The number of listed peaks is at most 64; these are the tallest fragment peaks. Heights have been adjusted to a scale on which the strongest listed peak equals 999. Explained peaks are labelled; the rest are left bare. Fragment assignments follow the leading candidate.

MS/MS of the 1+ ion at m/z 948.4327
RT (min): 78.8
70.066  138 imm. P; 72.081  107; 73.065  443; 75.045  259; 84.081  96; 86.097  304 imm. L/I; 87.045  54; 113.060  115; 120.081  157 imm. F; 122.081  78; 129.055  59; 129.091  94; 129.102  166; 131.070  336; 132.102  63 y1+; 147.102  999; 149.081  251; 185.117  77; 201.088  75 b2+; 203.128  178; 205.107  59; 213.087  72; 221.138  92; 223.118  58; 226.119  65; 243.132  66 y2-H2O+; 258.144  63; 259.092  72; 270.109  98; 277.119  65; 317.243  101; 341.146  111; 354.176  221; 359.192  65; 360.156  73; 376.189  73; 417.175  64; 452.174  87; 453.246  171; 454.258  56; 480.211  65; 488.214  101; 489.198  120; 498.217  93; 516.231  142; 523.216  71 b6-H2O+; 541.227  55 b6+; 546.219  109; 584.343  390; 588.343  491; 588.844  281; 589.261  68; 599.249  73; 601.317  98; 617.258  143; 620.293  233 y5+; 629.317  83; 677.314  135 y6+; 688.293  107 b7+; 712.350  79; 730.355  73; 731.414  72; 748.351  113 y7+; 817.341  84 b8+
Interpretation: AEAGPDFEL, 0.99
Mods: none; Chemical formula: C42H61N9O16; Calculated monoisotopic mass: 947.4236 Da; Explained intensity: 18%; Backbone bonds with an ion: 6 of 8; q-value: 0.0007; From protein: Rhotekin (RTKN, Q9BST9); Protein positions: 183-191; Organism: Homo sapiens; Precursor neutral mass: 947.425 Da; Residues the ladder does not order: A1-E2, P5-D6

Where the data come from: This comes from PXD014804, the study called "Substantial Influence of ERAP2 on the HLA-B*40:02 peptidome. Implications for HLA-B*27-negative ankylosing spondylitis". Sampled organism(s): Homo sapiens. No protease was added before measurement. Note that the data were acquired on Q Exactive with HCD fragmentation.